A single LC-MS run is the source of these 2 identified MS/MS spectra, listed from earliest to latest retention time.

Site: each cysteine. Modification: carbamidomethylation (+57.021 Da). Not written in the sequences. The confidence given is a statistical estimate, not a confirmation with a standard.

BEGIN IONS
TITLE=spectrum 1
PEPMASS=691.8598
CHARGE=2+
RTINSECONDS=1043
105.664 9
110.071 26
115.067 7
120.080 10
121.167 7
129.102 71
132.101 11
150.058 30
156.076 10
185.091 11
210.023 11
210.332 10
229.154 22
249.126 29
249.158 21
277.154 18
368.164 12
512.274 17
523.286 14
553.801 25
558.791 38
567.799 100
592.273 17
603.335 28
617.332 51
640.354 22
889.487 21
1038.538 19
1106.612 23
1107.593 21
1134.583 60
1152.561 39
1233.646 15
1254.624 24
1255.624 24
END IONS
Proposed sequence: KTDLRFQSSAVM (prob. 90%)
Mods: none | Formula: C59H99N17O19S | Share of listed intensity explained: 48% | Cleavages seen: 5 of 11 | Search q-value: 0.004 | Residues whose order the peaks leave open: T2-D3, L4-Q7, S8-A10
Ion assignments: y1+ at 150.06, y2+ at 249.13, y9+ at 1038.54, y11+ at 1254.62, b7+ at 889.49, b10+ at 1134.58, b10++ at 567.80, b11+ at 1233.65, b11++ at 617.33, b10-H2O++ at 558.79, imm. F at 120.08, y11+ M+1 at 1255.62

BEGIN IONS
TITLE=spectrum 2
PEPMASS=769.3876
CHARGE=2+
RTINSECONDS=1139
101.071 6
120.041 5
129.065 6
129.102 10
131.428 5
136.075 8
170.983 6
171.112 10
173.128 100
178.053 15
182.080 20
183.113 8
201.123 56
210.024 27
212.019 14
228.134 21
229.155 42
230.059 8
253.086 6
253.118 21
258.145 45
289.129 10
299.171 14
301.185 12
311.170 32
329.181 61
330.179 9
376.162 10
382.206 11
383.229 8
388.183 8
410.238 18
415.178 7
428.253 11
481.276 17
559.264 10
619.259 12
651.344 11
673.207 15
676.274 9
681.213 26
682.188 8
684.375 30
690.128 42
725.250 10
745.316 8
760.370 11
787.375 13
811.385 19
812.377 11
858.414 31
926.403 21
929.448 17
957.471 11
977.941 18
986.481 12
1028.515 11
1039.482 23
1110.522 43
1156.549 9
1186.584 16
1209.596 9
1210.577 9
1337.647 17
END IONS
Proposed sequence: TVGAVALDCKGNVAY (prob. 99%)
Mods: only the fixed ones | Formula: C66H108N18O22S | Share of listed intensity explained: 53% | Cleavages seen: 10 of 14 | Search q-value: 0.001 | Residues whose order the peaks leave open: T1-V2, D8-C9, K10-N12
Ion assignments: y1+ at 182.08, y2+ at 253.12, y6+ at 651.34, y8+ at 926.40, y9+ at 1039.48, y10+ at 1110.52, y11+ at 1209.60, y13+ at 1337.65, b2+ at 201.12, b3+ at 258.15, b4+ at 329.18, b5+ at 428.25, b12+ at 1186.58, b2-H2O+ at 183.11, b4-H2O+ at 311.17, b5-H2O+ at 410.24, b6-H2O+ at 481.28, a2+ at 173.13, a4+ at 301.19, int(GA-CO) at 101.07, int(GA) at 129.07, int(AV) at 171.11, int(VGA) at 228.13, int(GAVA) at 299.17, imm. Y at 136.08

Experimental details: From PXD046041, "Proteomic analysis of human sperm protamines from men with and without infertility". The sample analysed here came from Homo sapiens. The sample: material: sperm; extract: acid-extracted protamines, gel bands of protamine 1 and 2. The protease here was chymotrypsin. Acquisition instrument: Orbitrap Fusion Lumos.